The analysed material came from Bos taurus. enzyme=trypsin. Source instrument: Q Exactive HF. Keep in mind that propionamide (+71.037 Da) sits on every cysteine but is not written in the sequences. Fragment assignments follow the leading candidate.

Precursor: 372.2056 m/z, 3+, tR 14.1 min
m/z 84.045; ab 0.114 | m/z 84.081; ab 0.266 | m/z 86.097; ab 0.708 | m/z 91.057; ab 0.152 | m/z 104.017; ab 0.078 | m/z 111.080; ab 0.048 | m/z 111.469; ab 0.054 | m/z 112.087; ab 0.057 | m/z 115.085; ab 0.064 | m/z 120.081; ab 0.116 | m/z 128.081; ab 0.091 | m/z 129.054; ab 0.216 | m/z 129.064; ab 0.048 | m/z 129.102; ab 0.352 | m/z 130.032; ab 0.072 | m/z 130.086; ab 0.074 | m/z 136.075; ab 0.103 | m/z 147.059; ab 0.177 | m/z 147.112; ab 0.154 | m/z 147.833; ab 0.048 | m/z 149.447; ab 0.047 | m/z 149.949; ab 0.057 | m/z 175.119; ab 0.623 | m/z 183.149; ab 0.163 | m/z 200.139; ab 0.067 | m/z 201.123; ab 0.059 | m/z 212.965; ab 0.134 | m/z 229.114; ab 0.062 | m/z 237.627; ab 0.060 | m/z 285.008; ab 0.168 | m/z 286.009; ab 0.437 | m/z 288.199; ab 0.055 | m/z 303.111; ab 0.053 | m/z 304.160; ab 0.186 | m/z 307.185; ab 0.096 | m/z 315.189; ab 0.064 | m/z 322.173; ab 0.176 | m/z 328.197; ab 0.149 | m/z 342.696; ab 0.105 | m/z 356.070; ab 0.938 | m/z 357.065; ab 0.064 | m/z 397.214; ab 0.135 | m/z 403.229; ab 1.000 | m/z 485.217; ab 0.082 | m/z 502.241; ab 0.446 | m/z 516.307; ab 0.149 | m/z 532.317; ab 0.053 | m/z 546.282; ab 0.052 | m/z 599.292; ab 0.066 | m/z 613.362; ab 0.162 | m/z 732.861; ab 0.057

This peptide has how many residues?
A total of 9 residues.

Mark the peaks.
{"403.229": "y_3", "86.097": "imm. L/I", "175.119": "y_1", "502.241": "b_4", "84.081": "imm. K-NH3", "304.160": "y_2", "613.362": "y_5", "328.197": "b_3", "516.307": "y_4", "397.214": "b_7-H2O 2+", "84.045": "imm. E-H2O", "307.185": "y_5 2+", "485.217": "b_4-NH3", "200.139": "b_2", "599.292": "b_5", "112.087": "imm. R-NH3", "303.111": "int. QC"}

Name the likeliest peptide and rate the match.
1. KAQCPIVER	0.99

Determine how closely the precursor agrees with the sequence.
The mass error is -1.3 ppm, as the calculated m/z is 372.2061.

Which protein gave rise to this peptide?
Small ribosomal subunit protein uS7 (RPS5, Q5E988), residues 63 to 71; the same sequence is also encoded elsewhere (other genes: 1).

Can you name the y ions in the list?
y1, y2, y3, y4 and y5.

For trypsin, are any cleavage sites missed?
Missed cleavages: 1; C-terminal to K1.